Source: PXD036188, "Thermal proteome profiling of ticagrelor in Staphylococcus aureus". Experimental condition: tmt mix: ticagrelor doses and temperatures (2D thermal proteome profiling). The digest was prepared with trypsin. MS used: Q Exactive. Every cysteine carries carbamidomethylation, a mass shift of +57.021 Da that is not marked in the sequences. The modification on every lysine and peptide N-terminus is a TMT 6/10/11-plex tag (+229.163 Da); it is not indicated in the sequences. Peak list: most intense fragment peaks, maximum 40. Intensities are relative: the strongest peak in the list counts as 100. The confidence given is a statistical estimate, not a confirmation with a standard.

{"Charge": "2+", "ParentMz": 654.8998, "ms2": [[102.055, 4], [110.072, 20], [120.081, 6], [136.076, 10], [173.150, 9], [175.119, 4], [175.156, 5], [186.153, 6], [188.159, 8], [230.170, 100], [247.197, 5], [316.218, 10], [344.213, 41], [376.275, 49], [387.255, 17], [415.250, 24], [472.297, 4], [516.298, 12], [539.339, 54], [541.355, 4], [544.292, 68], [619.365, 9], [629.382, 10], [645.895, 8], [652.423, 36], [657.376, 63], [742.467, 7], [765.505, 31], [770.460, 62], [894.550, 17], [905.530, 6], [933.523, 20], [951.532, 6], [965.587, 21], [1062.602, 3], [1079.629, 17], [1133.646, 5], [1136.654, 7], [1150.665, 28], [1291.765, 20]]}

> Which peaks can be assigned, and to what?
376.275 (y1 +K) | 539.339 (y2 +Y) | 652.423 (y3 +L) | 765.505 (y4 +L) | 894.550 (y5 +E) | 965.587 (y6 +A) | 344.213 (b1 +N) | 415.250 (b2 +A) | 544.292 (b3 +E) | 657.376 (b4 +L) | 770.460 (b5 +L) | 933.523 (b6 +Y) | 316.218 (a1) | 387.255 (a2) | 516.298 (a3) | 629.382 (a4) | 742.467 (a5) | 905.530 (a6) | 645.895 (precursor-H2O^2) | 102.055 (Imm-E) | 136.076 (Imm-Y) | 230.170 (tag ion)

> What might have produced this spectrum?
NAELLYK
Match probability: 0.99